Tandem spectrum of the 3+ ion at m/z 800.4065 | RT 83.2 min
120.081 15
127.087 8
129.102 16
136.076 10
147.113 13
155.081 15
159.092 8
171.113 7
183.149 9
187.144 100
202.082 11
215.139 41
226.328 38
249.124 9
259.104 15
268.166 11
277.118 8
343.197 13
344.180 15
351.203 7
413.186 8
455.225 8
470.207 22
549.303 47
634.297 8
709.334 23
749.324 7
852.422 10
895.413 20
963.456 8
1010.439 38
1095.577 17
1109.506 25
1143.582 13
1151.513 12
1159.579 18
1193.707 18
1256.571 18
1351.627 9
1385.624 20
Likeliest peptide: NSGMPSGAAAIAVLPVTLDTPM(+15.99)NR
P(correct): 90%
Other contenders: none found
Mods: oxidation on M22; Calculated monoisotopic mass: 2398.1985 Da; Precursor error: -0.3 ppm; Share of listed intensity explained: 12%; Cleavages seen: 6 of 23; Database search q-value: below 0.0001; Measured neutral mass: 2398.198 Da
Interpreted peaks:
202.08  b2
259.10  b3
634.30  y5
749.32  y6
963.46  y8
1095.58  y10-CH4SO
1159.58  y10

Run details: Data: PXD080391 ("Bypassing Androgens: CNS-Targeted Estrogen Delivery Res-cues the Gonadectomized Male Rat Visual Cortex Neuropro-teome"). The sample was prepared from Rattus norvegicus. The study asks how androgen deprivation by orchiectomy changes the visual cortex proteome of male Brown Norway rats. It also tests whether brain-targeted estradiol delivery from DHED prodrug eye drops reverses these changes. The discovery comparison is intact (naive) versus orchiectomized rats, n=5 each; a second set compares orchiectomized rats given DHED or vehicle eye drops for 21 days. Conditions of this sample: strain: Brown Norway; material: visual cortex. Proteins were proteolysed with trypsin. The mass spectrometer used for acquisition was Orbitrap Exploris 480.